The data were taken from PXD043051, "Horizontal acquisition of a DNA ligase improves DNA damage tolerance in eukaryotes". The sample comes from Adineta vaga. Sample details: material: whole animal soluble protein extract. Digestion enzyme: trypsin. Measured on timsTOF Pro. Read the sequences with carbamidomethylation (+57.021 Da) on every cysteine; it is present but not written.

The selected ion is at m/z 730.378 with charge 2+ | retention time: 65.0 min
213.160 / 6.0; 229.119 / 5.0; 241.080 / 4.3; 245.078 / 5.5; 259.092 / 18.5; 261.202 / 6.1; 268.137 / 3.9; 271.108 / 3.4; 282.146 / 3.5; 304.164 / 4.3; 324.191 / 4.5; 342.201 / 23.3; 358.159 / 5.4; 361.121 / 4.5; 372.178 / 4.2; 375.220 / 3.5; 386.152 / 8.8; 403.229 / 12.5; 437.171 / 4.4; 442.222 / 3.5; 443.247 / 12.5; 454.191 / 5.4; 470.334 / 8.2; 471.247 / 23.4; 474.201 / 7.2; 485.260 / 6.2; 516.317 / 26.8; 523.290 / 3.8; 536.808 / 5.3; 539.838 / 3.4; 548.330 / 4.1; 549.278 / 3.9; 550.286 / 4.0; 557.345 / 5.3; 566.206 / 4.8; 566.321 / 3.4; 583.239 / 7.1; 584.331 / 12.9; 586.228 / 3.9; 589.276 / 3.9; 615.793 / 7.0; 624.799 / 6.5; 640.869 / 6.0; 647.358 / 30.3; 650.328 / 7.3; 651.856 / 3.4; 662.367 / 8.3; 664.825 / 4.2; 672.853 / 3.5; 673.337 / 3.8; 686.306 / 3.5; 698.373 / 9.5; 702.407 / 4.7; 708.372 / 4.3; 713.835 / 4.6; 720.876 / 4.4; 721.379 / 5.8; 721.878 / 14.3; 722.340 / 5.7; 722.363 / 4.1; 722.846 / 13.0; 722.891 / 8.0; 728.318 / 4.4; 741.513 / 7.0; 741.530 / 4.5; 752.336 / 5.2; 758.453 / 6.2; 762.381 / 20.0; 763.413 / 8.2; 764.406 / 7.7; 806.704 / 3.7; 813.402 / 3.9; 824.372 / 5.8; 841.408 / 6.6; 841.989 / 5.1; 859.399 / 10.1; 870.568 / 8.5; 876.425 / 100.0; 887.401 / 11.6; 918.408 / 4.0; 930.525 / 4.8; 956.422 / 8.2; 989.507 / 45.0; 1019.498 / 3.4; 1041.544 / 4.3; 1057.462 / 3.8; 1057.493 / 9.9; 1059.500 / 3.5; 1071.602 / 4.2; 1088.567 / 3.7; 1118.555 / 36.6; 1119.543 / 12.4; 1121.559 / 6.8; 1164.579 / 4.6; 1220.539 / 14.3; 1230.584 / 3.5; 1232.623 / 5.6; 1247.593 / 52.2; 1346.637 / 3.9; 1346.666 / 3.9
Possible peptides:
* LVEEINDMLVER | 99%
Modifications: none | Theoretical neutral mass: 1458.7388 Da | Explained intensity: 54% | Backbone bonds with an ion: 10 of 11 | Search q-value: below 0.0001 | Observed mass: 1458.741 Da
Peak annotations:
213.160,b2
229.119,internal-VE
259.092,internal-EE
304.164,y2
324.191,b3-H2O
342.201,b3
358.159,internal-VEE
361.121,internal-NDM
372.178,internal-EEI
403.229,y3
471.247,b4
474.201,internal-INDM
516.317,y4
566.321,b5-H2O
584.331,b5
615.793,y10-NH3²⁺
647.358,y5
664.825,y11-H2O²⁺
698.373,b6
721.379,p-H2O²⁺
762.381,y6
813.402,b7
859.399,y7-NH3
876.425,y7
989.507,y8
1118.555,y9
1230.584,y10-NH3
1247.593,y10
1346.666,y11